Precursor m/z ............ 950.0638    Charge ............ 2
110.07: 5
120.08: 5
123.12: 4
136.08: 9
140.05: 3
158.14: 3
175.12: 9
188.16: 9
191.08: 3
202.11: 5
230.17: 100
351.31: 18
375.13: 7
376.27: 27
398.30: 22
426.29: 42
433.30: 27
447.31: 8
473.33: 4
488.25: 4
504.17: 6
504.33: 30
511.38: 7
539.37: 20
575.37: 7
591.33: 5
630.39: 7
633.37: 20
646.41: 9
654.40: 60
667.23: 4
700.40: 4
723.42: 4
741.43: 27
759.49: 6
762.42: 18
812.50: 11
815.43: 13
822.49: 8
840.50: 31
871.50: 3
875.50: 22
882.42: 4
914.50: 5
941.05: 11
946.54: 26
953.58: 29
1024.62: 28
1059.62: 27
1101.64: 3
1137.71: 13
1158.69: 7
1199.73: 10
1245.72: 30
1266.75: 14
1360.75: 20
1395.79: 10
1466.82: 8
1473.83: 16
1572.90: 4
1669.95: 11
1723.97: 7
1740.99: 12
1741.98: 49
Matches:
1) (+229.16)-PVIDSVLALEEAGK(+229.16) - confident, 99%
Mods: a TMT 6/10/11-plex tag on the N-terminus and a TMT 6/10/11-plex tag on K14; Elemental formula: C80[13C]8H149N17[15N]2O26; Theoretical neutral mass: 1898.1130 Da; Matched intensity: 73%; Bond coverage: 13 of 13
Fragment annotation: [(376.27, "y1"), (433.30, "y2"), (504.33, "y3"), (633.37, "y4"), (762.42, "y5"), (875.50, "y6"), (946.54, "y7"), (1059.62, "y8"), (1158.69, "y9"), (1245.72, "y10"), (1360.75, "y11"), (1473.83, "y12"), (1572.90, "y13"), (426.29, "b2"), (539.37, "b3"), (654.40, "b4"), (741.43, "b5"), (840.50, "b6"), (953.58, "b7"), (1024.62, "b8"), (1137.71, "b9"), (1266.75, "b10"), (1395.79, "b11"), (1466.82, "b12"), (723.42, "b5-H2O"), (822.49, "b6-H2O"), (398.30, "a2"), (511.38, "a3"), (812.50, "a6"), (941.05, "parent-H2O^2"), (230.17, "intact tag")]

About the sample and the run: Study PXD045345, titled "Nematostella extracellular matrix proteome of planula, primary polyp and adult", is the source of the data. Sample origin: Nematostella vectensis. Sample details: material: decellularized mesoglea (extracellular matrix). Peptides were produced with trypsin as the protease. Source instrument: Q Exactive.